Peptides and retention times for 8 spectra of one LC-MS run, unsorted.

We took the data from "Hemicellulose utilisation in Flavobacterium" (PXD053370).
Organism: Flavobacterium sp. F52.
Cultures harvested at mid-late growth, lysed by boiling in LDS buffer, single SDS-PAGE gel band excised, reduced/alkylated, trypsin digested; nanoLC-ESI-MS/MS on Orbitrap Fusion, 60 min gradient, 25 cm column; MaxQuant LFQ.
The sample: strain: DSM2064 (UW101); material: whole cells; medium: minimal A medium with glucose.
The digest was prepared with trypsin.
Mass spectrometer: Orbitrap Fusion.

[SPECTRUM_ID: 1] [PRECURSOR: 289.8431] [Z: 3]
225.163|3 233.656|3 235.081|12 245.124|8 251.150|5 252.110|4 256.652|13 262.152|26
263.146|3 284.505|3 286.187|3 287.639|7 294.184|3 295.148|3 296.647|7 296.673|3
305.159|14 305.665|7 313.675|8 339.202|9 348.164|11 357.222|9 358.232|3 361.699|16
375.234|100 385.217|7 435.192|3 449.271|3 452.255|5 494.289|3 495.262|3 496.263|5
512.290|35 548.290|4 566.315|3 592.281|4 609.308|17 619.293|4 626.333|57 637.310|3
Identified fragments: b2-NH3 = 225.163 | y2-NH3 = 245.124 | int. HL = 251.150 | int. NH = 252.110 | y4 2+ = 256.652 | y2 = 262.152 | y5-NH3 2+ = 305.159 | y5 2+ = 313.675 | b3-NH3 = 339.202 | y3-H2O = 357.222 | y6-NH3 2+ = 361.699 | y3 = 375.234 | y4-H2O = 494.289 | y4-NH3 = 495.262 | y4 = 512.290 | y5-NH3 = 609.308 | y5 = 626.333
Match: KINHLSR
Probability correct: 95%
Elution time: 9.6 minutes

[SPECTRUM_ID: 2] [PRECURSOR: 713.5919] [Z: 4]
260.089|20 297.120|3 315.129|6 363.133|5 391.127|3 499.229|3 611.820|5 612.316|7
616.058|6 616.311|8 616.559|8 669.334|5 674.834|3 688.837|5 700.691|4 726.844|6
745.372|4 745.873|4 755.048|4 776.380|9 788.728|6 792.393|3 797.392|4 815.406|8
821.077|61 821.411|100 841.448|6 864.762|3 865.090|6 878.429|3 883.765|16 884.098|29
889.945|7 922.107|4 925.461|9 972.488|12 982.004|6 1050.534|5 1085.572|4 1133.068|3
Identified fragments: b3 = 260.089 | a4 = 363.133 | b4 = 391.127 | int. PTYH = 499.229 | y10 2+ = 611.820 | int. PTYHL = 612.316 | y11 2+ = 669.334 | y18 3+ = 700.691 | y12 2+ = 726.844 | y19 3+ = 755.048 | y13 2+ = 776.380 | y20 3+ = 788.728 | y21 3+ = 821.077 | y21 3+ isotope = 821.411 | y7 = 841.448 | y22 3+ = 864.762 | y22 3+ isotope = 865.090 | y23 3+ = 883.765 | y23 3+ isotope = 884.098 | y15 2+ = 889.945 | y24 3+ = 922.107 | y16 2+ = 925.461 | y8 = 972.488 | y17 2+ = 982.004 | y18 2+ = 1050.534 | y9 = 1085.572
Match: SDGMPTYHLANIVDDHLMETSHVIR
Probability correct: 99%
Elution time: 38.6 minutes

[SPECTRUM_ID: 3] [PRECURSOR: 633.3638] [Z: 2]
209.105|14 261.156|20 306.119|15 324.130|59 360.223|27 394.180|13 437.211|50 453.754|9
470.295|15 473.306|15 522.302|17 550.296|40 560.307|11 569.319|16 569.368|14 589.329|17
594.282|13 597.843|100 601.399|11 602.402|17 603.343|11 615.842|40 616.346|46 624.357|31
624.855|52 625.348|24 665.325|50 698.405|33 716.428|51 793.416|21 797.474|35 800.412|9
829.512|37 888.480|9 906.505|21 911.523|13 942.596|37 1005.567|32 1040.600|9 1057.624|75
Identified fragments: b2 = 209.105 | y2 = 261.156 | b3-H2O = 306.119 | b3 = 324.130 | y3 = 360.223 | b4 = 437.211 | b8 2+ = 453.754 | int. LLDK = 470.295 | y4 = 473.306 | a5 = 522.302 | b5 = 550.296 | b10 2+ = 560.307 | y10-NH3 2+ = 589.329 | y10 2+ = 597.843 | y5 = 601.399 | precursor-H2O 2+ = 624.357 | precursor-NH3 2+ = 624.855 | b6 = 665.325 | y6 = 716.428 | b7 = 793.416 | y7 = 829.512 | b8-H2O = 888.480 | b8 = 906.505 | y8 = 942.596 | b9 = 1005.567 | y9-NH3 = 1040.600 | y9 = 1057.624
Match: AHDLLDKLVNK
Probability correct: 99%
Elution time: 26.2 minutes

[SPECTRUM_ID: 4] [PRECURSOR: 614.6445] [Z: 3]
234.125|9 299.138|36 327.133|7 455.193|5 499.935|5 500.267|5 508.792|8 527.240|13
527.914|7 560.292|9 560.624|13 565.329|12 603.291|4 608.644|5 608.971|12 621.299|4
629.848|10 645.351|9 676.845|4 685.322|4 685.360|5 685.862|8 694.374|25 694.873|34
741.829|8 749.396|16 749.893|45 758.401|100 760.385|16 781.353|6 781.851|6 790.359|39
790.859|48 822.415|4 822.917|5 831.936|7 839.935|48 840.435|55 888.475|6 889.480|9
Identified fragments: a2 = 299.138 | b2 = 327.133 | b3 = 455.193 | y4-NH3 = 500.267 | y8 2+ = 508.792 | y13 3+ = 560.292 | y13 3+ isotope = 560.624 | y9 2+ = 565.329 | precursor-H2O 3+ = 608.644 | precursor-NH3 3+ = 608.971 | y10 2+ = 629.848 | y5 = 645.351 | y11-H2O 2+ = 685.360 | y11-NH3 2+ = 685.862 | y11 2+ = 694.374 | y11 2+ isotope = 694.873 | y12-H2O 2+ = 749.396 | y12-NH3 2+ = 749.893 | y12 2+ = 758.401 | y6 = 760.385 | y13 2+ = 839.935 | y13 2+ isotope = 840.435 | y7 = 888.475
Match: YYQEEIKKDQEQIK
Probability correct: 99%
Elution time: 15.8 minutes

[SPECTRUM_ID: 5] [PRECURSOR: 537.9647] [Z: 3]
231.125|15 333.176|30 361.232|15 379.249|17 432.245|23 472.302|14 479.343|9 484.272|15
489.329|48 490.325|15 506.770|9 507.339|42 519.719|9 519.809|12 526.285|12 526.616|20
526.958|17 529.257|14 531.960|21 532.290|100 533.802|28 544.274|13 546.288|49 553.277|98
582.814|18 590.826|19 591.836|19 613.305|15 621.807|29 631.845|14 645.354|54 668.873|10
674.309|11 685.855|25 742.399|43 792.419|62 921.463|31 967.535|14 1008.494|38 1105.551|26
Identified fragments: y3 = 333.176 | y4 = 432.245 | a4 = 479.343 | b8 2+ = 484.272 | b4-H2O = 489.329 | b4 = 507.339 | y5-NH3 = 529.257 | precursor-H2O 3+ = 531.960 | precursor-NH3 3+ = 532.290 | b9 2+ = 533.802 | y10-H2O 2+ = 544.274 | y5 = 546.288 | y10 2+ = 553.277 | b10 2+ = 590.826 | y11 2+ = 621.807 | b11-NH3 2+ = 631.845 | y6 = 645.354 | b12 2+ = 668.873 | int. PSEFVN = 674.309 | y12 2+ = 685.855 | y13 2+ = 742.399 | y7 = 792.419 | y8 = 921.463 | b8 = 967.535 | y9 = 1008.494 | y10 = 1105.551
Match: KIKHPSEFVNVGEK
Probability correct: 99%
Elution time: 14.8 minutes

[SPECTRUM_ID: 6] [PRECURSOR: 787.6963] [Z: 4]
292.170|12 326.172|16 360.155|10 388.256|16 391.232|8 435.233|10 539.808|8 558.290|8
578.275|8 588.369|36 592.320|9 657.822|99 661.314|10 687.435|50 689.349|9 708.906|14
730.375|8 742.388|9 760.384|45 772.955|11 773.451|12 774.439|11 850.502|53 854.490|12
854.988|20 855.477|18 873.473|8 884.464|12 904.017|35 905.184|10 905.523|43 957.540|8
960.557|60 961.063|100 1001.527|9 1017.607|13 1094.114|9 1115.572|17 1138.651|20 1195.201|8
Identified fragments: int. PEV = 326.172 | y3 = 388.256 | int. VYK = 391.232 | y5 = 588.369 | b6 = 661.314 | y6 = 687.435 | y12 2+ = 708.906 | int. PIENLY = 730.375 | b7 = 760.384 | y13 2+ = 772.955 | y13 2+ isotope = 773.451 | y7 = 850.502 | y14 2+ = 854.490 | y14 2+ isotope = 854.988 | b8 = 873.473 | y15 2+ = 904.017 | y24 3+ = 905.184 | y16 2+ = 960.557 | y16 2+ isotope = 961.063 | b10 = 1001.527 | y19-NH3 2+ = 1094.114 | b11 = 1115.572
Match: IAYSPEVIAGNIIVYKPIENLYVSLLQK
Probability correct: 99%
Elution time: 46.0 minutes

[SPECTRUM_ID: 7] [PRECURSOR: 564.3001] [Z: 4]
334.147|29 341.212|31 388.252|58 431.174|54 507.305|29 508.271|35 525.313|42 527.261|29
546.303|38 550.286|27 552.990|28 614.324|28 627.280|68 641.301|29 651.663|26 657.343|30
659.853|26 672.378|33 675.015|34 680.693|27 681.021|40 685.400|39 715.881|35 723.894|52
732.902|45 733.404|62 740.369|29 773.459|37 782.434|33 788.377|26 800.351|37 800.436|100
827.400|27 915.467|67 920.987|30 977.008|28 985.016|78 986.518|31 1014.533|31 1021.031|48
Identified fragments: y3 = 388.252 | int. TAEE = 431.174 | y4-H2O = 507.305 | y4 = 525.313 | y5 = 672.378 | y17 3+ = 680.693 | y12-H2O 2+ = 723.894 | y12 2+ = 732.902 | y12 2+ isotope = 733.404 | y13 2+ = 782.434 | y6 = 800.436 | y7 = 915.467 | y16 2+ = 985.016 | y8 = 1014.533
Match: LTAEEFVHSILVDQFHIQK
Probability correct: 99%
Elution time: 44.4 minutes

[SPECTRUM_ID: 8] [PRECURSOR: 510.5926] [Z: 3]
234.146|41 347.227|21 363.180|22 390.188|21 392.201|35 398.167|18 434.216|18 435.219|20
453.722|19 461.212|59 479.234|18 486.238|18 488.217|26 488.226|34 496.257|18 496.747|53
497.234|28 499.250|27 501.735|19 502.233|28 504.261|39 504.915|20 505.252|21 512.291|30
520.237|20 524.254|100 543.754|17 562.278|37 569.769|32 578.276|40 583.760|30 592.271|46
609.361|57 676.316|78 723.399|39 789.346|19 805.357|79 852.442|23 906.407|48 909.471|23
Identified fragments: y2 = 234.146 | y3 = 347.227 | b4-H2O = 392.201 | int. NPGE = 398.167 | b9 2+ = 461.212 | a5 = 496.257 | int. PGENV = 497.234 | b10-H2O 2+ = 501.735 | b10-NH3 2+ = 502.233 | precursor-NH3 3+ = 504.915 | precursor-NH3 3+ isotope = 505.252 | b5 = 524.254 | b11-NH3 2+ = 583.760 | b11 2+ = 592.271 | y5 = 609.361 | y6 = 723.399 | y7 = 852.442 | y8 = 909.471
Match: GSKHNPGENVYISK
Probability correct: 99%
Another precursor seems to contribute: LTENQAGMR/2 at m/z 510.25, with y3 = 363.180 | y4 = 434.216 | y5 = 562.278 | y6 = 676.316 | y7 = 805.357 | y8 = 906.407
Elution time: 12.7 minutes